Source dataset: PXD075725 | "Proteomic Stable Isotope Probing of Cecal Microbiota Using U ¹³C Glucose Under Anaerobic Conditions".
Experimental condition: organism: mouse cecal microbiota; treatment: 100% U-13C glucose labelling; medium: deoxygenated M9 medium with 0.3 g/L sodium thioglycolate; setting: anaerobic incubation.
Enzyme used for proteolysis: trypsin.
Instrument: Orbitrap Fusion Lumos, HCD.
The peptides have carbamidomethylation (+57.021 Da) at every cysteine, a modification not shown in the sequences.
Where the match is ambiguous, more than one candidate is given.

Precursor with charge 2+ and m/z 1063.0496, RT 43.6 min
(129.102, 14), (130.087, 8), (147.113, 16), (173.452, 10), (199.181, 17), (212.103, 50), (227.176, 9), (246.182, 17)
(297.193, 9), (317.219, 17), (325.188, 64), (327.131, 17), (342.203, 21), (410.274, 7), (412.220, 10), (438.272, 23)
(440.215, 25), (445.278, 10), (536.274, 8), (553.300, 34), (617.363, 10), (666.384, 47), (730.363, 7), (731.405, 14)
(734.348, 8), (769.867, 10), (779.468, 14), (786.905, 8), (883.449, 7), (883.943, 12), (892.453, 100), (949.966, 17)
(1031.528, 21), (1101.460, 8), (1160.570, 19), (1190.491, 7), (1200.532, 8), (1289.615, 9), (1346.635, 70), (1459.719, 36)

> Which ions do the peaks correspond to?
129.102: y1-H2O
130.087: y1-NH3
147.113: y1
199.181: a2
212.103: int(PN)
227.176: b2
246.182: y2
317.219: y3
325.188: int(PNI)
327.131: int(DPN)
342.203: b3
438.272: int(PNII)
440.215: int(LDPN)
445.278: y4
536.274: b5-NH3
553.300: b5
617.363: y6
666.384: b6
730.363: y13++
731.405: y7
779.468: b7
786.905: y14++
883.449: y16-H2O++
883.943: y16-NH3++
892.453: y16++
949.966: y17++
1031.528: y9
1160.570: y10
1289.615: y11
1346.635: y12
1459.719: y13

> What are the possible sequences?
ILDPNIIGEEHYNTAQAVK (confidence 0.99)

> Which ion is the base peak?
m/z 892.453 is y16++: the last 16 residues (PNIIGEEHYNTAQAVK), charge 2+.